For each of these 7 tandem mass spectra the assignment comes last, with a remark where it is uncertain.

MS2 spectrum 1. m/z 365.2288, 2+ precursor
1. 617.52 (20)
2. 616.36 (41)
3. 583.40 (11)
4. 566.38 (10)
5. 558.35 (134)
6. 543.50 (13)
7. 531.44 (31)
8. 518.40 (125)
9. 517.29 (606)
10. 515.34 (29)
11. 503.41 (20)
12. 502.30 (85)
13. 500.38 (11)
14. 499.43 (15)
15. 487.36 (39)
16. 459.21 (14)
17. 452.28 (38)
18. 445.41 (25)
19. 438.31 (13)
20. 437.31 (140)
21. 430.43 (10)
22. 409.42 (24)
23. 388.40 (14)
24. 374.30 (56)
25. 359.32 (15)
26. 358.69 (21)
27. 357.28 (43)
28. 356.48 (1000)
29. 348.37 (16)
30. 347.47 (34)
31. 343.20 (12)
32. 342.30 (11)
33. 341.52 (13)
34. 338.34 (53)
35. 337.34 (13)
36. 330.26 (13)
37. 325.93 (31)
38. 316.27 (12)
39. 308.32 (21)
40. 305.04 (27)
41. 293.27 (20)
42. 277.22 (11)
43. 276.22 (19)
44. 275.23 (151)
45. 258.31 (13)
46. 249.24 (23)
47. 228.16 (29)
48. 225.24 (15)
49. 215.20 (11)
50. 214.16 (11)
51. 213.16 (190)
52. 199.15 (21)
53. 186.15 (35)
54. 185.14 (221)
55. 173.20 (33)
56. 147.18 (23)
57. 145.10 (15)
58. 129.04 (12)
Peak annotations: -
Top hit: no confident match

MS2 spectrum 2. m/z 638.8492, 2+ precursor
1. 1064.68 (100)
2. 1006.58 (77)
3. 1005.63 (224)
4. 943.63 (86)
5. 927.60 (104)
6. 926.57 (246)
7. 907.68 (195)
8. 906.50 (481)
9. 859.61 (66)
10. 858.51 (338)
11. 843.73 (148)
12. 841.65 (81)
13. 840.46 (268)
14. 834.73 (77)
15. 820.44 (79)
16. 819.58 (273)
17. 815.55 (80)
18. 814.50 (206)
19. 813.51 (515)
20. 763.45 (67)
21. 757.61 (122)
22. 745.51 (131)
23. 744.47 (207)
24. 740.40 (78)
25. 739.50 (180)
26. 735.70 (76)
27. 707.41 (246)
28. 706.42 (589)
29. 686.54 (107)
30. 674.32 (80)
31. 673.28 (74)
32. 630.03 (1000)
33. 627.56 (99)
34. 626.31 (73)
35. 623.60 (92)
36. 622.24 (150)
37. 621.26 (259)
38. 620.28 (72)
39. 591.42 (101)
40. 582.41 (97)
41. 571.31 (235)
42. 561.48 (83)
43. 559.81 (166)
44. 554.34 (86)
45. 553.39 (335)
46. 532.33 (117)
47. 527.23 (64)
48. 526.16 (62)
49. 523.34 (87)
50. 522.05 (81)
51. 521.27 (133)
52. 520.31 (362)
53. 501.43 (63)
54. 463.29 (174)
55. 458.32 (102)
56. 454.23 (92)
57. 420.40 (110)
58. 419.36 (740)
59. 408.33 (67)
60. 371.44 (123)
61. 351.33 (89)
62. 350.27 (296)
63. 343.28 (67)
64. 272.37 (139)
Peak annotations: -
Top hit: not identified

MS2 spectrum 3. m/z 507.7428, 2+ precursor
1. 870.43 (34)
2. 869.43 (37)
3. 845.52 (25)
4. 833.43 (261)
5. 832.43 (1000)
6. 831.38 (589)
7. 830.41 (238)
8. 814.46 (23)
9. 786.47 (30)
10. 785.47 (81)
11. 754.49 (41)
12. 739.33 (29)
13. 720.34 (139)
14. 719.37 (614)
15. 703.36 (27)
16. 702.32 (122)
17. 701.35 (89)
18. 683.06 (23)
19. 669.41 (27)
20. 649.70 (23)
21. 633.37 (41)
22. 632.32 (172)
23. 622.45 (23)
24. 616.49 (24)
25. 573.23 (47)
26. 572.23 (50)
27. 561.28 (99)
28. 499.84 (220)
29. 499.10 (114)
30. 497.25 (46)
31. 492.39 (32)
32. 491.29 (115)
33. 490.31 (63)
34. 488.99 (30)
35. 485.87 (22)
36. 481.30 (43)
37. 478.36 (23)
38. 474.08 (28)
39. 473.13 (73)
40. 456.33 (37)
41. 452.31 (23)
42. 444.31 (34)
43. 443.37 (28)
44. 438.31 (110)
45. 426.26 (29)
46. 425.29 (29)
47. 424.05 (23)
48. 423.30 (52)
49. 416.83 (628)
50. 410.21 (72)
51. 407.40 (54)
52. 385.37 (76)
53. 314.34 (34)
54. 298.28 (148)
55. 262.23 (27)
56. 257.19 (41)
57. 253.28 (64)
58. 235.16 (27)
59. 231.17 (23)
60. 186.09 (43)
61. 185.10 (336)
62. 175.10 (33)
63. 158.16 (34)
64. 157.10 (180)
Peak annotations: -
Top hit: unidentified

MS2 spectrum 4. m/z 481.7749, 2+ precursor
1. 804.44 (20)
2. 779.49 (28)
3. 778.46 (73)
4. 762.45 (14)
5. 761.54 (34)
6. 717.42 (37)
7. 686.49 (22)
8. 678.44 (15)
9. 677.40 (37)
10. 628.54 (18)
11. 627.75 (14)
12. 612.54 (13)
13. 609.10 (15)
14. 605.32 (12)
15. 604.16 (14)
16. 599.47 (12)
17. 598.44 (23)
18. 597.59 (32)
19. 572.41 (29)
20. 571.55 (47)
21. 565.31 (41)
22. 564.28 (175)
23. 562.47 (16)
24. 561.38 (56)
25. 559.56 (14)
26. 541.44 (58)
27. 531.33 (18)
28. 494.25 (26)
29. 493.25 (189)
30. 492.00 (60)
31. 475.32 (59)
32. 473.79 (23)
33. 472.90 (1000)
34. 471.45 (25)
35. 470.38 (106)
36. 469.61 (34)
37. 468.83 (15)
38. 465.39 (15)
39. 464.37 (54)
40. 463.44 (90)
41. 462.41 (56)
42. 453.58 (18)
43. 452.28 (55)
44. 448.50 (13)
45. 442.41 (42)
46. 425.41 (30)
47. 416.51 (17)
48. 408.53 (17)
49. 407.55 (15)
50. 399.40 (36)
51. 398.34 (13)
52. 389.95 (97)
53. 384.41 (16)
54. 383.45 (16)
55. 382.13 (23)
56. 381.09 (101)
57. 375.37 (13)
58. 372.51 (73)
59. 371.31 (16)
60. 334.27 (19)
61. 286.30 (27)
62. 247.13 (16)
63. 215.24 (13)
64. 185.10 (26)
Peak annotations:
mz,ion
493.25,y4
564.28,y5
677.40,y6
778.46,y7
389.95,y7^2
425.41,y8^2
185.10,b2
286.30,b3
399.40,b4
470.38,b5
475.32,y4-18
452.28,b5-18
472.90,p-18^2
471.45,b5 M+1
494.25,y4 M+1
565.31,y5 M+1
678.44,y6 M+1
779.49,y7 M+1
Top hit: LATLAGNFR
Est. probability: 0.75

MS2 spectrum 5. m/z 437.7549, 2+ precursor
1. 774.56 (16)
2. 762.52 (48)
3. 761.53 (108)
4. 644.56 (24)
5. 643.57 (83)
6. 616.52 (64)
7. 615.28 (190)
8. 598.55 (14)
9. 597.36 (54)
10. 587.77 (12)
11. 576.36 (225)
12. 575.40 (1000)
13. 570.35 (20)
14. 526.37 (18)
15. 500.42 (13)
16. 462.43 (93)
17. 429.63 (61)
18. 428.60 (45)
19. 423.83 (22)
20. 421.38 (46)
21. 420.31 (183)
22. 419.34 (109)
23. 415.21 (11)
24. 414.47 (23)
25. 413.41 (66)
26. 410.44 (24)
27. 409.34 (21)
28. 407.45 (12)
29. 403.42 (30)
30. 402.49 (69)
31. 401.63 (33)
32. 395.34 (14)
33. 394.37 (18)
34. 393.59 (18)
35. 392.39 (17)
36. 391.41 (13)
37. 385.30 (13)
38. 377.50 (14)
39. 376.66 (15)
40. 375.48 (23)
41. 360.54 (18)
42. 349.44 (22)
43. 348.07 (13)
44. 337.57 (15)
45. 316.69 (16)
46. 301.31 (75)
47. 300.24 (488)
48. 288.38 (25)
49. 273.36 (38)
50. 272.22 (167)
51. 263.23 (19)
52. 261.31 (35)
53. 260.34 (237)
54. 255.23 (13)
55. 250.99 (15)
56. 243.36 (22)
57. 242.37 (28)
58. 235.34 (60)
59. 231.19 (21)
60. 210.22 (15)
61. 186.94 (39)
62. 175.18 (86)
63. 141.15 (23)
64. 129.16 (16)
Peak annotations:
mz,ion
260.34,y2
375.48,y3
462.43,y4
575.40,y5
288.38,y5^2
761.53,y6
300.24,b2
413.41,b3
615.28,b5
242.37,y2-18
597.36,b5-18
272.22,a2
414.47,b3 M+1
576.36,y5 M+1
598.55,b5-18 M+1
762.52,y6 M+1
Top hit: IWISDIK
Est. probability: 0.75

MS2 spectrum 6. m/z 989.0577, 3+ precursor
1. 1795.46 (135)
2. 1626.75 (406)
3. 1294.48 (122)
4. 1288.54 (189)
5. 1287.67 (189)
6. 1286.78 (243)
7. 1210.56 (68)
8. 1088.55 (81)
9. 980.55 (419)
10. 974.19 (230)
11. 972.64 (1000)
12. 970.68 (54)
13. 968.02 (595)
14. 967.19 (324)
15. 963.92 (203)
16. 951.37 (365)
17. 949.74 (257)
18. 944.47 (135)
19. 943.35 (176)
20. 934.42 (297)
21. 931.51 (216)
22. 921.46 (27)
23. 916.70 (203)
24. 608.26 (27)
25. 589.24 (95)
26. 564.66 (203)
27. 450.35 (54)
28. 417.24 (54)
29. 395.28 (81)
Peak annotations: -
Top hit: unidentified

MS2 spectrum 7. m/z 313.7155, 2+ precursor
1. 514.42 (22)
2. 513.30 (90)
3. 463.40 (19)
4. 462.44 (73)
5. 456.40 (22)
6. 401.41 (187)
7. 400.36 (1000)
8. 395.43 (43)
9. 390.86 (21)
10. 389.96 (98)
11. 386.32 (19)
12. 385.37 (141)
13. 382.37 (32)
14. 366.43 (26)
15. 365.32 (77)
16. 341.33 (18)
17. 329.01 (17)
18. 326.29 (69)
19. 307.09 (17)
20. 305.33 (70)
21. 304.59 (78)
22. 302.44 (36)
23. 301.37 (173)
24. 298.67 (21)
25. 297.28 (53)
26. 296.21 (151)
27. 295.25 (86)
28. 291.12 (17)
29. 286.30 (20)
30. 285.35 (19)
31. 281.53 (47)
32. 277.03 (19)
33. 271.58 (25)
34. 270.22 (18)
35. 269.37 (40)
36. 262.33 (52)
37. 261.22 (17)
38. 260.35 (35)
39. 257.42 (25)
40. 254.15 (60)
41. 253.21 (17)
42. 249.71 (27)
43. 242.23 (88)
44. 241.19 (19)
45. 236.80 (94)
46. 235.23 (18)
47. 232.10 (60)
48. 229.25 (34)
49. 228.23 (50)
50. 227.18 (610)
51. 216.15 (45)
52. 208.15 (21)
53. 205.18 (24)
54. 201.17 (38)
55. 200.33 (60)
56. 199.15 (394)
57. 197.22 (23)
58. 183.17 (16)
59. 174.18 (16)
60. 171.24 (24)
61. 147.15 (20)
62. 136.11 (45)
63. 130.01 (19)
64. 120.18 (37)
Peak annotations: -
Top hit: no confident match

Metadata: Organisms in this study: Bathymodiolus thermophilus and Bathymodiolus azoricus. The sample: material: gill tissue. The digesting enzyme was trypsin. Fragment tolerance: 0.5 m/z.